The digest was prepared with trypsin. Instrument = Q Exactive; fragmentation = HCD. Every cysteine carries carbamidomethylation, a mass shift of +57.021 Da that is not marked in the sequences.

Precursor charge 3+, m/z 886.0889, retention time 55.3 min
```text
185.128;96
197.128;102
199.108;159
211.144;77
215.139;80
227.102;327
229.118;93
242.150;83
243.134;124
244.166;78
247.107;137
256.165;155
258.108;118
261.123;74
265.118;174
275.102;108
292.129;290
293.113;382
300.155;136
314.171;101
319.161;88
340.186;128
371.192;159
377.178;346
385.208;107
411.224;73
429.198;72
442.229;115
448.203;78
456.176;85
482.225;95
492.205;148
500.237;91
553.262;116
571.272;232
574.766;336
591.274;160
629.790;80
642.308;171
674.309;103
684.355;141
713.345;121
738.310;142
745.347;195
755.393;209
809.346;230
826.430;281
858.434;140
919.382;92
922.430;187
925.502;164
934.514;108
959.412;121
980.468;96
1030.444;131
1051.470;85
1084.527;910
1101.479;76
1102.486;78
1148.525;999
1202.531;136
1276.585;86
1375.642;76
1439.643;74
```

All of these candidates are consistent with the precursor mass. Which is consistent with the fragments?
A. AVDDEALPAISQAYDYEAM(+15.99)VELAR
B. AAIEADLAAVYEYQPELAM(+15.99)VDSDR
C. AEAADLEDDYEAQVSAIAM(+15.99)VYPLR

AAIEADLAAVYEYQPELAM(+15.99)VDSDR, candidate B. b and y ions with a match: 1 for A, 18 for B and 1 for C.

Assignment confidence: fairly high
Fragment assignments:
mz,ion
377.18,y3
492.21,y4
591.27,y5
738.31,y6
809.35,y7
922.43,y8
1051.47,y9
1148.53,y10
574.77,y10++
1276.59,y11
1439.64,y12
256.17,b3
385.21,b4
571.27,b6
684.36,b7
755.39,b8
826.43,b9
925.50,b10
674.31,y6-CH4SO
745.35,y7-CH4SO
858.43,y8-CH4SO
1084.53,y10-CH4SO
629.79,y11-H2O++
1375.64,y12-CH4SO
553.26,b6-H2O
185.13,int(AI)
199.11,int(PE-CO)
215.14,int(IE-CO)
227.10,int(PE)
229.12,int(DL)
242.15,int(AAV)
243.13,int(IE)
265.12,int(YE-CO)
275.10,int(YE-H2O)
292.13,int(YQ)
293.11,int(YE)
300.16,int(ADL)
314.17,int(AIE)
340.19,int(PEL)
371.19,int(ADLA)
411.22,int(PELA)
429.20,int(IEAD)
456.18,int(YEY)